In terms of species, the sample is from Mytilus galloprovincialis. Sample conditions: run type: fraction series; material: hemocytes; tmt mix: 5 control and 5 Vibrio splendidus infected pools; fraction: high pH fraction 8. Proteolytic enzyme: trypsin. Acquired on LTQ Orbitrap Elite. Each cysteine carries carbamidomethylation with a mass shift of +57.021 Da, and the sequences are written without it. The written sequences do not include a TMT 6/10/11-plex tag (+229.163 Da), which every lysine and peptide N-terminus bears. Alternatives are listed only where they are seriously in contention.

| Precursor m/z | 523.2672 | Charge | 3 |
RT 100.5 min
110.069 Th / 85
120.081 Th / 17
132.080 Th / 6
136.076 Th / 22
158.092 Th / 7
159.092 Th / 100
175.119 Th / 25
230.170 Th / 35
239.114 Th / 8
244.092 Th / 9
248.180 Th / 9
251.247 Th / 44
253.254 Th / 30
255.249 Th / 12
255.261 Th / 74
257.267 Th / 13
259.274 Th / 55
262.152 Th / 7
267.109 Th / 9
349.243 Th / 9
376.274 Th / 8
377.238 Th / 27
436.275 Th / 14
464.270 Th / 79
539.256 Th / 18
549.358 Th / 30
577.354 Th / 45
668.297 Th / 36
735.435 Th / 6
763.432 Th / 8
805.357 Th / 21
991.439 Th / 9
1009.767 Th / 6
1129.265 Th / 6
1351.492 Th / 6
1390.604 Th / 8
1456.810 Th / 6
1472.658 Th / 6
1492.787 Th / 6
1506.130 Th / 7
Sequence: FSIWHENYSR
Certainty: firm, 99%
Also possible: -
Calculated monoisotopic mass: 1566.7782 Da | Mass error: +1.0 ppm | Cleavages seen: 8 of 9 | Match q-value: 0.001 | Neutral mass: 1566.780 Da | Order not fixed by the main ion series: N7-Y8
Marked peaks: immonium H 110.07, immonium F 120.08, immonium Y 136.08, y1-NH3 158.09, immonium W 159.09, y1 175.12, intact tag 230.17, internal HE-CO 239.11, internal EN 244.09, y2 262.15, internal HE 267.11, a1 349.24, b1 377.24, a2 436.28, b2 464.27, y4 539.26, a3 549.36, b3 577.35, y5 668.30, a4 735.44, b4 763.43, y6 805.36, y7 991.44